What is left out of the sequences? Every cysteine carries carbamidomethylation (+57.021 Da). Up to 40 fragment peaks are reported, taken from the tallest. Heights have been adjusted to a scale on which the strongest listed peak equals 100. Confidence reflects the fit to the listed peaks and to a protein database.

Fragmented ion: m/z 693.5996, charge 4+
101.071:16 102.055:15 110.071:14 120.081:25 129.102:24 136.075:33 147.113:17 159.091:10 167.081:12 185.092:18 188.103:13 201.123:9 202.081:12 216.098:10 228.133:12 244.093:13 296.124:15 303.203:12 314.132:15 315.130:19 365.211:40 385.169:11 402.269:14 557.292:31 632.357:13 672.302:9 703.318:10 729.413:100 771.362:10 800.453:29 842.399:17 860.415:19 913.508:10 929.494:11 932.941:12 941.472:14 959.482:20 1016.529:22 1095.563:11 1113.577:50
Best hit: GDGPYSLVAVINSAQDAPSEAPTEVGVK
Match probability: 0.90
Chemical formula: C120H191N31O44; Precursor mass error: +1.1 ppm; Bond coverage: 11 of 27; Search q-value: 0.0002; Protein match: Contactin-1 (Cntn1, P12960); Protein positions: 793-820; Protein's organism: Mus musculus
Assigned peaks: [(101.071, "Imm-Q"), (102.055, "Imm-E"), (129.102, "y1-H2O"), (136.075, "Imm-Y"), (147.113, "y1"), (167.081, "internal PS-H2O"), (185.092, "internal PS"), (201.123, "internal SL"), (202.081, "a3"), (216.098, "internal QD-CO"), (228.133, "internal IN"), (244.093, "internal QD"), (296.124, "internal PSE-H2O"), (303.203, "y3"), (314.132, "internal PSE"), (315.130, "internal AQD"), (365.211, "y7++"), (385.169, "internal APSE"), (402.269, "y4"), (557.292, "y11++"), (632.357, "y6"), (672.302, "b7-H2O"), (729.413, "y7"), (771.362, "b8-H2O"), (800.453, "y8"), (842.399, "b9-H2O"), (860.415, "b9"), (929.494, "y9"), (941.472, "b10-H2O"), (959.482, "b10"), (1016.529, "y10"), (1095.563, "y11-H2O"), (1113.577, "y11")]

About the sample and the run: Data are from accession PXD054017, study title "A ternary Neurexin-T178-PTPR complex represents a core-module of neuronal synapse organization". Organisms in this study: Mus musculus and Rattus norvegicus. Sample conditions: material: brain membrane fraction; treatment: none (input membranes); method: Q Exactive HF-X, HCD top25. Enzyme used for proteolysis: trypsin. Acquired with HCD fragmentation.